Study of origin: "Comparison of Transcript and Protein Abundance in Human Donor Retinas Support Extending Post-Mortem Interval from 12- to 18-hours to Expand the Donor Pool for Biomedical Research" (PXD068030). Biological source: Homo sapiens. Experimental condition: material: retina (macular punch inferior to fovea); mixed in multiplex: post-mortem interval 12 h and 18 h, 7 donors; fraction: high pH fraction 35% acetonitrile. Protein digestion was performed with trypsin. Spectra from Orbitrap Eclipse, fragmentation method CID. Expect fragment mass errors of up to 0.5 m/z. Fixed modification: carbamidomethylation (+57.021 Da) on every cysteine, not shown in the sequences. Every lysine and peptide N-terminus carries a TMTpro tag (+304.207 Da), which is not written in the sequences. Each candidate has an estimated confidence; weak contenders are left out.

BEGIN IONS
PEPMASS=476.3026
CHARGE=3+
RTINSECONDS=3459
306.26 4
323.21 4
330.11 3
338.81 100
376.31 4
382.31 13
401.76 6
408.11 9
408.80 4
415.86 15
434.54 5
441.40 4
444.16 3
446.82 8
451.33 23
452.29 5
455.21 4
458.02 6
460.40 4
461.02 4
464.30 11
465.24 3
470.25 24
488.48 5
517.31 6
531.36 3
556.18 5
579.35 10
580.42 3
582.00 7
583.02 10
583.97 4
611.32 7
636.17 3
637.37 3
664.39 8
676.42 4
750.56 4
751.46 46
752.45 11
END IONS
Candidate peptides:
#1 VIFSPQK - 95%
PTMs: only the fixed ones | Molecular formula: C55[13C]14H113N11[15N]4O16 | Precursor mass error: +1.3 ppm | Matched intensity: 66% | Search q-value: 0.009 | Species: Homo sapiens | Observed mass: 1425.886 Da
Peak annotations:
ion	m/z
y_1	451.33
y_2	579.35
y_3	676.42
y_3²⁺	338.81
y_4²⁺	382.31
b_2	517.31
b_3	664.39
b_4	751.46
b_5-H2O²⁺	415.86
prec-H2O³⁺	470.25
y_1 iso1	452.29
y_2 iso1	580.42
b_4 iso1	752.45